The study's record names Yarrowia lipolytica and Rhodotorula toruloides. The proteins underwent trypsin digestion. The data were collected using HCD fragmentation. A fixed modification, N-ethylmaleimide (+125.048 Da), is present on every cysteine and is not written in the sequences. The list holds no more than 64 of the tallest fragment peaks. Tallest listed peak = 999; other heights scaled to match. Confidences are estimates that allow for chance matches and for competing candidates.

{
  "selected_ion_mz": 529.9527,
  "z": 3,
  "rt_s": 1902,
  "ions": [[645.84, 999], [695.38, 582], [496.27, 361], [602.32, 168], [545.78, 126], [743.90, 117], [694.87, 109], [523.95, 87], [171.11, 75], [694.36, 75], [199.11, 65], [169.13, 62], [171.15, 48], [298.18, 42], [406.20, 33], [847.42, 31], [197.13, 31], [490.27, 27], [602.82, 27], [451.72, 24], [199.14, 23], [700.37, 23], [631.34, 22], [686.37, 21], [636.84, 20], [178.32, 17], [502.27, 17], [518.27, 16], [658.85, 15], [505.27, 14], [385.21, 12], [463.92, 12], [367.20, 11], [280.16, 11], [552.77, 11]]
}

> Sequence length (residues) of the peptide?
The peptide is 16 residues long.

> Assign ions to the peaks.
169.13 is int PV-CO; 171.11 is a2; 197.13 is int PV; 199.11 is b2; 280.16 is b3-H2O; 298.18 is b3; 367.20 is b4-H2O; 385.21 is b4; 406.20 is y4; 463.92 is y14+++; 496.27 is y15+++; 502.27 is y10++; 505.27 is y5; 523.95 is precursor-H2O+++; 545.78 is y11++; 602.32 is y12++; 636.84 is y13-H2O++; 645.84 is y13++; 686.37 is y14-H2O++; 695.38 is y14++; 743.90 is y15++; 847.42 is y9

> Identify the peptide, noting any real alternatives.
TPVSISRPSSAVGSSR 0.99